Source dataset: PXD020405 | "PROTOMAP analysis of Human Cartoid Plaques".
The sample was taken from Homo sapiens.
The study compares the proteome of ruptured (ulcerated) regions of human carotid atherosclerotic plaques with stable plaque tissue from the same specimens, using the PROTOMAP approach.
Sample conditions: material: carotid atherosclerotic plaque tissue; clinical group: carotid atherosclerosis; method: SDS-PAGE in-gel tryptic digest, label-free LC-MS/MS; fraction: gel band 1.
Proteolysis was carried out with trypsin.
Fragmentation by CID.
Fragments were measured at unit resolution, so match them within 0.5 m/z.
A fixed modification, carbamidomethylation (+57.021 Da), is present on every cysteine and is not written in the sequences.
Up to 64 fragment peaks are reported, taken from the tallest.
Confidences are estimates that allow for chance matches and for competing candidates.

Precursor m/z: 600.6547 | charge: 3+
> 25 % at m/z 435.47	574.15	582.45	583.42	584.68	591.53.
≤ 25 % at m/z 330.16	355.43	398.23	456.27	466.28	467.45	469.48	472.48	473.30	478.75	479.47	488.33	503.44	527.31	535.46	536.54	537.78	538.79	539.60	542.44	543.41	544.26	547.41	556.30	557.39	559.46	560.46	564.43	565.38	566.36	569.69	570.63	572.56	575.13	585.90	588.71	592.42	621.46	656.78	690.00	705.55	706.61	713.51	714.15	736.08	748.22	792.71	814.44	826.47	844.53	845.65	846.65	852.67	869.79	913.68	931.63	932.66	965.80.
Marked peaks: 488.33 y(4); 559.46 y(5); 435.47 y(9) 2+; 478.75 y(10) 2+; 736.08 y(16) 2+; 844.53 b(9); 931.63 b(10); 543.41 b(12) 2+; 852.67 y(9)-NH3; 748.22 b(17)-H2O 2+; 560.46 y(5) isotope; 932.66 b(10) isotope
Sequence: DTLGSEGALSPGGVASLLR
Assignment confidence: strong
Runners-up: none found
PTMs: none
Matched intensity: 23%
Bonds covered: 6 of 18
Order not shown by the fragments: D1-L3, G4-L9, P11-G12, G13-V14, S16-R19